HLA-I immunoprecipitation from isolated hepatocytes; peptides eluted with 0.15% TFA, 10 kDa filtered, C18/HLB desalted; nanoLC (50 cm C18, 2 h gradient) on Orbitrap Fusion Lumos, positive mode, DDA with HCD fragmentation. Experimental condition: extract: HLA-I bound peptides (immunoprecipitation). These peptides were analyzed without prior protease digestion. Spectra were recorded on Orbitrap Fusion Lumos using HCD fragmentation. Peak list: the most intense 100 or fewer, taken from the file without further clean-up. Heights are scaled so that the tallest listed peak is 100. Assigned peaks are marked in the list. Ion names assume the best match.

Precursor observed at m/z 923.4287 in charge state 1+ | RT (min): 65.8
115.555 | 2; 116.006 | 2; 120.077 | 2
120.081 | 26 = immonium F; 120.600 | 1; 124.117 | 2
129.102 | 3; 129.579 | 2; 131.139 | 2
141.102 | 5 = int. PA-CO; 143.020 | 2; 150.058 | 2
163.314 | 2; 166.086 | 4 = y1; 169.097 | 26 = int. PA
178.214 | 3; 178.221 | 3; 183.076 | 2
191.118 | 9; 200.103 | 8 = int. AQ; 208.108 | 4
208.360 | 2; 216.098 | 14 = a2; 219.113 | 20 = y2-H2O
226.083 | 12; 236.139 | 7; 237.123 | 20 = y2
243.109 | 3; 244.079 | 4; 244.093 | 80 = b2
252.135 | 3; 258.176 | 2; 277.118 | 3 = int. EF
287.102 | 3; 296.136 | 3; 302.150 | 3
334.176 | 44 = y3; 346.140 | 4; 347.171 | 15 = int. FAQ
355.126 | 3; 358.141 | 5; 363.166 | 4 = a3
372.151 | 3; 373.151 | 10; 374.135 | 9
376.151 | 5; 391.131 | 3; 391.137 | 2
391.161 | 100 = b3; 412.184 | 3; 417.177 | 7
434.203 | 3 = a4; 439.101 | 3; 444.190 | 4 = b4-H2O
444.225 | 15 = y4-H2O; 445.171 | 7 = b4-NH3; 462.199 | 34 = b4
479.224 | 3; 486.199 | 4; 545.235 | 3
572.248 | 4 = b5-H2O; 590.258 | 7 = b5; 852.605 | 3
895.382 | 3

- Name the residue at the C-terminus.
  It is phenylalanine (F).

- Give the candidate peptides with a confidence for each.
  NEFAQPAF, probability 0.99